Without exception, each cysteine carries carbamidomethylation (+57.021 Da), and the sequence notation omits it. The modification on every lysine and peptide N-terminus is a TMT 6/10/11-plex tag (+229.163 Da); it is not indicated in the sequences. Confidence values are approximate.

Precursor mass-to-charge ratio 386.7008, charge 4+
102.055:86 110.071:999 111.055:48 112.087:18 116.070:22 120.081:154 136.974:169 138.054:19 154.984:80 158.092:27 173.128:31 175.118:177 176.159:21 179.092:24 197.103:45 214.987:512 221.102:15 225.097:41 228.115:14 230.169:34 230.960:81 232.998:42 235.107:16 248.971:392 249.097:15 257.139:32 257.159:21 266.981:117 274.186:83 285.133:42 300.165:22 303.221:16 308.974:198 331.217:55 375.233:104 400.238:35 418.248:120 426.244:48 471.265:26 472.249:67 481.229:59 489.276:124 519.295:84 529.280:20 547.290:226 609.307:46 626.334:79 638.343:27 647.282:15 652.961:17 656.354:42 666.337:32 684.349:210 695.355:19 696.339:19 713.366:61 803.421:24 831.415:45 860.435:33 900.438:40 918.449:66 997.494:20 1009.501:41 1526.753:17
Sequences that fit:
#1 TSEHFSHNTVR (confident)
Formula: C63[13C]4H103N20[15N]O21
Precursor error: -0.1 ppm
Backbone bonds with an ion: 10 of 10
Precursor neutral mass: 1542.774 Da
Residues whose order the peaks leave open: none
Assigned peaks: 102.055 E immonium | 110.071 H immonium | 112.087 R-NH3 immonium | 120.081 F immonium | 158.092 y1-NH3 | 175.118 y1 | 197.103 SH-CO internal | 225.097 SH internal | 230.169 intact tag | 235.107 FS internal | 257.139 HF-CO internal | 257.159 y2-NH3 | 274.186 y2 | 285.133 HF internal | 303.221 a1 | 331.217 b1 | 375.233 y3 | 400.238 b2-H2O | 418.248 b2 | 471.265 y4-H2O | 472.249 y4-NH3 | 489.276 y4 | 519.295 a3 | 529.280 b3-H2O | 547.290 b3 | 609.307 y5-NH3 | 626.334 y5 | 656.354 a4 | 666.337 b4-H2O | 684.349 b4 | 695.355 y6-H2O | 696.339 y6-NH3 | 713.366 y6 | 803.421 a5 | 831.415 b5 | 860.435 y7 | 900.438 b6-H2O | 918.449 b6 | 997.494 y8

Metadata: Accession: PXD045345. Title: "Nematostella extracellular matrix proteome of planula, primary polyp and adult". The sample is from Nematostella vectensis. Proteins were proteolysed with trypsin. These spectra were measured on Q Exactive.